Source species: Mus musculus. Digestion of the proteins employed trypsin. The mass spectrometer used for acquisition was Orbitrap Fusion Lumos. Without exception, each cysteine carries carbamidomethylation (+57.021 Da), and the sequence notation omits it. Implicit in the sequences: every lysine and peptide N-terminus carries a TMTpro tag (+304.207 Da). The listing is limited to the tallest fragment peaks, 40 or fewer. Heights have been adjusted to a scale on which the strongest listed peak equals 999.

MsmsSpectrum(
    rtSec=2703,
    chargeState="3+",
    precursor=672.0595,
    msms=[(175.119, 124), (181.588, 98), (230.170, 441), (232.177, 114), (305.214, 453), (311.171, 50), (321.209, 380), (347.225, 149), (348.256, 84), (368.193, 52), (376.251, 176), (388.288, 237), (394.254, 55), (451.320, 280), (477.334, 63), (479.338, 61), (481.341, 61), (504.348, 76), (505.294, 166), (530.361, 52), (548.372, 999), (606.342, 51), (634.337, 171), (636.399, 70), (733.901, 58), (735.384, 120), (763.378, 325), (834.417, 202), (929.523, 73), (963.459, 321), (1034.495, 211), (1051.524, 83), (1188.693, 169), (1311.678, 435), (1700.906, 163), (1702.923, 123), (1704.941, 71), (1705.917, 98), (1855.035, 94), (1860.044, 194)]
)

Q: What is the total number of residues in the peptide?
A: 10 amino acid residues.

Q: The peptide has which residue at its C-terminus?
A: Lysine (K).

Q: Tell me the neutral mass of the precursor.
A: Subtract 1.00728 from the m/z and multiply the result by 3: 2013.157 Da.

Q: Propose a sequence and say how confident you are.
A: AEEEAEAKPK (prob. 0.99)

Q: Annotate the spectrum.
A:
y(1): 451.32
y(2): 548.37
b(1): 376.25
b(2): 505.29
b(3): 634.34
b(4): 763.38
b(5): 834.42
b(6): 963.46
b(7): 1034.50
b(8)++: 733.90
y(2)-H2O: 530.36
a(1): 348.26
a(3): 606.34
a(4): 735.38
internal AK: 504.35
cleaved tag: 305.21

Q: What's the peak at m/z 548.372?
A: That's y(2) at m/z 548.372, in other words the last 2 residues (PK), charge 1+.

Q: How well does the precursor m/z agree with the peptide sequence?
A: The expected m/z is 672.0594, making the error +0.1 ppm.

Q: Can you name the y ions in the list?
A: y1 and y2.

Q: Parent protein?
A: Probable ATP-dependent RNA helicase DDX23 (Ddx23, D3Z0M9), residues 152 to 161.